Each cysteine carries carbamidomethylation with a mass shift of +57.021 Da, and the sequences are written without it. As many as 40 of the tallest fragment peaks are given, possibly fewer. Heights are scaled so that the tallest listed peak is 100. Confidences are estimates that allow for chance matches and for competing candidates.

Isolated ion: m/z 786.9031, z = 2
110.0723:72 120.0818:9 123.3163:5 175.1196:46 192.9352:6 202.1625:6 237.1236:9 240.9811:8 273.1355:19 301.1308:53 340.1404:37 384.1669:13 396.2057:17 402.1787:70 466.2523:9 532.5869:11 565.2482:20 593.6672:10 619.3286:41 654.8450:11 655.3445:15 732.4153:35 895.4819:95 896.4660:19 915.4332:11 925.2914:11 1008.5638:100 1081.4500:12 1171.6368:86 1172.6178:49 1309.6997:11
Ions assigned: {"110.0723": "imm(H)", "175.1196": "y1", "237.1236": "a2", "273.1355": "int(YH-CO)", "301.1308": "int(YH)", "384.1669": "b3-H2O", "402.1787": "b3", "565.2482": "b4", "619.3286": "y5", "654.8450": "y10^2", "655.3445": "y10^2 isotope", "732.4153": "y6", "895.4819": "y7", "1008.5638": "y8", "1171.6368": "y9"}
Rank 1: TYHYLYLAMLER
Probability: 0.99
PTMs: none
Molecular formula: C74H109N17O19S
Mass error: +7.0 ppm
Explained intensity: 75%
Bonds covered: 7 of 11
Measured neutral mass: 1571.792 Da
Order not fixed by the main ion series: T1-Y2, A8-E11

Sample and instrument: Derived from Homo sapiens. The proteins were cleaved with trypsin. Acquired with HCD fragmentation.